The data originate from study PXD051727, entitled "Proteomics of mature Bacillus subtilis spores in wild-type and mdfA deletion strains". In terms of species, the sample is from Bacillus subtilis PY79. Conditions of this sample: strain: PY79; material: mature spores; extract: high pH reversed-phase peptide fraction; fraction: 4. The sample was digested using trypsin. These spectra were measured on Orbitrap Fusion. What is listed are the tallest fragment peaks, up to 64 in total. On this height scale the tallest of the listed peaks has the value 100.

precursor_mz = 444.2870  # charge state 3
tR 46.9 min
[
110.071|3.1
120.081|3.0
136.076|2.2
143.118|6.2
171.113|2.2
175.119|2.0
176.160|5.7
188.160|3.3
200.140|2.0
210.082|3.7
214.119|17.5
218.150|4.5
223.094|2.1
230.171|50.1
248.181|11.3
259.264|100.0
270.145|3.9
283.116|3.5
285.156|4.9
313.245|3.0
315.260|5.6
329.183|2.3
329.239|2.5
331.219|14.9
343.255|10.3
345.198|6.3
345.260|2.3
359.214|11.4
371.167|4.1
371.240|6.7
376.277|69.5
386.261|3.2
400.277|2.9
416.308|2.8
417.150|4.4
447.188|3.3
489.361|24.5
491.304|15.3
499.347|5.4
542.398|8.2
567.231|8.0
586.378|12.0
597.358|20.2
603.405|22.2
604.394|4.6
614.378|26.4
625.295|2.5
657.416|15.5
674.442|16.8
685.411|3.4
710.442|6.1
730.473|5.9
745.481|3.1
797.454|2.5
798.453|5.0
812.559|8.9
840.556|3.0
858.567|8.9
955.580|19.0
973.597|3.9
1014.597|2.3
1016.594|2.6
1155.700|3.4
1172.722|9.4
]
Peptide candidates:
- (tmt)-IRDIIDK(tmt), 0.55
- (tmt)-DIRILDK(tmt), 0.40
More than one peptide fits the precursor and some of the fragments.
Neutral mass: 1329.839 Da
Marked peaks (best match): {"y1 +K(tmt)": 376.277, "y2 +D": 491.304, "y3 +I": 604.394, "b1 +(tmt)-I": 343.255, "b3 +RD": 614.378, "b5 +II": 840.556, "b6 +D": 955.580, "y3-H2O": 586.378, "b3-NH3": 597.358, "b4-NH3": 710.442, "a1": 315.260, "a5": 812.559, "intact tag": 230.171}